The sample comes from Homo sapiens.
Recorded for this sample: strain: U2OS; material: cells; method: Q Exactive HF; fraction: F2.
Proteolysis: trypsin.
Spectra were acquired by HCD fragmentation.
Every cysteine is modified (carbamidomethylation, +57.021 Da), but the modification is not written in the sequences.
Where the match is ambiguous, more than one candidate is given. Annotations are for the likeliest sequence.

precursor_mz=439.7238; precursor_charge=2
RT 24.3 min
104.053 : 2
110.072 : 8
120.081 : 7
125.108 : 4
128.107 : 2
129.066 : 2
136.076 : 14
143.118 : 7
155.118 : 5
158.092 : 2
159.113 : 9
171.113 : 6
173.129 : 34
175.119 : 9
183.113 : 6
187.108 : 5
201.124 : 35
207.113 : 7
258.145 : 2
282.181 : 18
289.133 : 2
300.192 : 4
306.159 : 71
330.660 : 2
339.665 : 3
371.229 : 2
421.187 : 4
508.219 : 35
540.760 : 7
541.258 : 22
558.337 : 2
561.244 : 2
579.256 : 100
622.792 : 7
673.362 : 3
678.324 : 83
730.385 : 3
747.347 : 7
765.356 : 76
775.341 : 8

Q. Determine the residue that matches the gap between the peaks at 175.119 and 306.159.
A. Subtraction gives 131.040, which matches the residue mass of methionine (M) (131.040).

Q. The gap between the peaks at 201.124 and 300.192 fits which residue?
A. The two peaks differ by 99.068; this matches valine (V), residue mass 99.068.

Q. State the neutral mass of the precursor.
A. First m/z − 1.00728, then × 2: 877.433 Da.

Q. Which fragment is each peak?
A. 104.053 (imm M) | 143.118 (int. VA-CO) | 158.092 (y1-NH3) | 159.113 (int. SV-CO) | 171.113 (int. VA) | 173.129 (a2) | 175.119 (y1) | 183.113 (b2-H2O) | 187.108 (int. SV) | 201.124 (b2) | 258.145 (int. SVA) | 282.181 (b3-H2O) | 289.133 (y2-NH3) | 300.192 (b3) | 306.159 (y2) | 330.660 (y6-H2O++) | 339.665 (y6++) | 371.229 (b4) | 421.187 (y3) | 508.219 (y4) | 561.244 (y5-H2O) | 579.256 (y5) | 678.324 (y6) | 747.347 (y7-H2O) | 765.356 (y7)

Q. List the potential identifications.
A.
1. LSVASDMR, almost certain

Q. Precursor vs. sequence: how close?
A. Computed m/z 439.7237, giving +0.3 ppm error.

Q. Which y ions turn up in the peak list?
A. y1, y2, y3, y4, y5, y6 and y7.

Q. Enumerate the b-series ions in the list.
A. b2, b3 and b4.